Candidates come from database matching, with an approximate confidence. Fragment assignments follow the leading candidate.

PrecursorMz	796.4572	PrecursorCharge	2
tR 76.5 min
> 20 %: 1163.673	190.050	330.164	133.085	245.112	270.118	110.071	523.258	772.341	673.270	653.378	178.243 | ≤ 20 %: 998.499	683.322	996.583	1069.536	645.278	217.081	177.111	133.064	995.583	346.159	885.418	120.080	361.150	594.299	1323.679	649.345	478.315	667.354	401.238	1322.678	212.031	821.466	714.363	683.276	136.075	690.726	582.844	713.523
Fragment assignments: {"y11": 1163.673, "b3": 330.164, "y2": 245.112, "b2": 217.081, "y9": 995.583, "y3": 346.159}
Interpretation: TDLVPAPAVRILTPE, 90%
Modifications: none
Elemental formula: C72H122N18O22
Calculated monoisotopic mass: 1590.8981 Da
Intensity explained: 27%
Backbone bonds with an ion: 6 of 14
Source protein: Growth/differentiation factor 15 (GDF15, Q99988)
Species: Homo sapiens

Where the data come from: Taxonomy: Homo sapiens. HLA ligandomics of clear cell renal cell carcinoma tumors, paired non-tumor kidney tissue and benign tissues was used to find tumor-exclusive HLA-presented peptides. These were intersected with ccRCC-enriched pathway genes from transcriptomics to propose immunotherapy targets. The peptides were not produced by a protease digestion step. The measurements used LTQ Orbitrap as the mass spectrometer and HCD for fragmentation.